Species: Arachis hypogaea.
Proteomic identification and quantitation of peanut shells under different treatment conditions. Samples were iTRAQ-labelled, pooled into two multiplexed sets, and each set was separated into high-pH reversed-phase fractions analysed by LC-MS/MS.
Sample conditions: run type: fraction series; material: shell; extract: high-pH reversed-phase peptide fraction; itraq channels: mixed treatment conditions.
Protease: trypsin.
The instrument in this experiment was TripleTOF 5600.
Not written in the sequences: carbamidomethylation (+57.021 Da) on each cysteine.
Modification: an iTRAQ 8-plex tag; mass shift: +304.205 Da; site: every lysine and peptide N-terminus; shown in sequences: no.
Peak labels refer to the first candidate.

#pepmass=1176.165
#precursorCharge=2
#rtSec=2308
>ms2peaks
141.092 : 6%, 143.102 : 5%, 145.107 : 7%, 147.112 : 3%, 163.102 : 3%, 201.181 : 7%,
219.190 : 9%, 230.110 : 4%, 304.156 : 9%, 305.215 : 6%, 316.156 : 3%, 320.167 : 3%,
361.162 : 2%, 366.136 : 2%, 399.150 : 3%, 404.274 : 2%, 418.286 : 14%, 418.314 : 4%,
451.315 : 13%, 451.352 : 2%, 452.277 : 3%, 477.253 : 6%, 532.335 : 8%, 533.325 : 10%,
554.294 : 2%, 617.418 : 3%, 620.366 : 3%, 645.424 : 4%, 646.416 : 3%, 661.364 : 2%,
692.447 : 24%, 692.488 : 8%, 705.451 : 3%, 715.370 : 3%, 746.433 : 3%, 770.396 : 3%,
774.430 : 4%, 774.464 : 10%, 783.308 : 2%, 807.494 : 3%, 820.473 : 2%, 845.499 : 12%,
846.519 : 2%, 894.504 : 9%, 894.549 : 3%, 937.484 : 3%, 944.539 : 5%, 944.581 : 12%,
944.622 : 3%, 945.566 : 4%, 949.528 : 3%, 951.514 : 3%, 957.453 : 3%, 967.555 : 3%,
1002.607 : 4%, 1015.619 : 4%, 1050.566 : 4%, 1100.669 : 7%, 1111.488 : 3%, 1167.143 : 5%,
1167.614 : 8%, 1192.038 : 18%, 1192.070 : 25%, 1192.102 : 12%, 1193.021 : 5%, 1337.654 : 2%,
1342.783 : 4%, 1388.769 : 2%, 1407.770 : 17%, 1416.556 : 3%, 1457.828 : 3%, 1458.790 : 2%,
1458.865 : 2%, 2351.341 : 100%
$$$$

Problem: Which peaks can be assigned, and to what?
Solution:
y(1) +K	451.315
y(4) +GAI	692.447
y(5) +N[+0.9840]	807.494
y(6) +S	894.504
y(11)	1407.770
b(2) +LN	532.335
b(3) +L	645.424
b(4) +E	774.464
b(5) +A	845.499
b(6) +V	944.581
b(8) +GV	1100.669
b(10) +EL	1342.783
b(11) +D	1457.828
a(3)	617.418
precursor-H2O 2+	1167.143

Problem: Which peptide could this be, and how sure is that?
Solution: LNLEAVGVELDSN[+0.9840]GAIK, probability 99%